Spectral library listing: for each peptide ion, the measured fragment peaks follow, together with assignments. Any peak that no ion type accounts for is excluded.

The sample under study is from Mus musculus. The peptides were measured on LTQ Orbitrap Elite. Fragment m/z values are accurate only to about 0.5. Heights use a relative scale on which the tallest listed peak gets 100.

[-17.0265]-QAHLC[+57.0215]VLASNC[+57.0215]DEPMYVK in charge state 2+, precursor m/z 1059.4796
> 405.29 21 <a_4>
> 433.16 32 <b_4>
> 434.35 11 <b_4 M+1>
> 593.23 38 <b_5>
> 594.41 14 <b_5 M+1>
> 637.46 27 <y_5>
> 692.39 75 <b_6>
> 693.43 18 <b_6 M+1>
> 748.39 14 <y_6-H2O>
> 766.49 26 <y_6>
> 767.57 14 <y_6 M+1>
> 805.48 94 <b_7>
> 806.47 28 <b_7 M+1>
> 876.57 65 <b_8>
> 877.57 19 <b_8 M+1>
> 945.53 16 <b_9-H2O>
> 963.67 11 <b_9>
> 968.51 11 <y_16 2+>
> 1041.44 31 <y_8>
> 1155.52 35 <y_9>
> 1237.41 13 <b_11>
> 1242.52 100 <y_10>
> 1243.54 28 <y_10 M+1>
> 1313.66 83 <y_11>
> 1314.81 44 <y_11 M+1>
> 1352.57 35 <b_12>
> 1353.64 19 <b_12 M+1>
> 1426.79 55 <y_12>
> 1427.66 54 <y_12 M+1>
> 1481.69 51 <b_13>
> 1482.62 28 <b_13 M+1>
> 1525.87 37 <y_13>
> 1526.77 15 <y_13 M+1>
> 1685.81 27 <y_14>
> 1686.72 24 <y_14 M+1>
> 1709.72 11 <b_15>
> 1971.99 12 <b_17>
How sure: confident, 99%

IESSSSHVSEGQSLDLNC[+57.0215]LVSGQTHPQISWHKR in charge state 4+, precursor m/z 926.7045
> 658.50 17 <b_13 2+>
> 781.53 78 <y_13 2+>
> 826.38 16 <y_6>
> 829.22 11 <b_16 2+>
> 831.22 100 <y_14 2+>
> 885.99 19 <b_17 2+>
> 887.54 43 <y_15 2+>
> 914.52 12 <b_9>
> 966.09 9 <b_18 2+>
> 967.44 51 <y_16 2+>
> 1024.91 81 <y_17 2+>
> 1081.26 28 <y_18 2+>
> 1100.62 10 <b_11>
> 1138.57 37 <y_19 2+>
> 1228.54 12 <b_12>
> 1238.68 9 <y_21 2+>
How sure: confident, 99%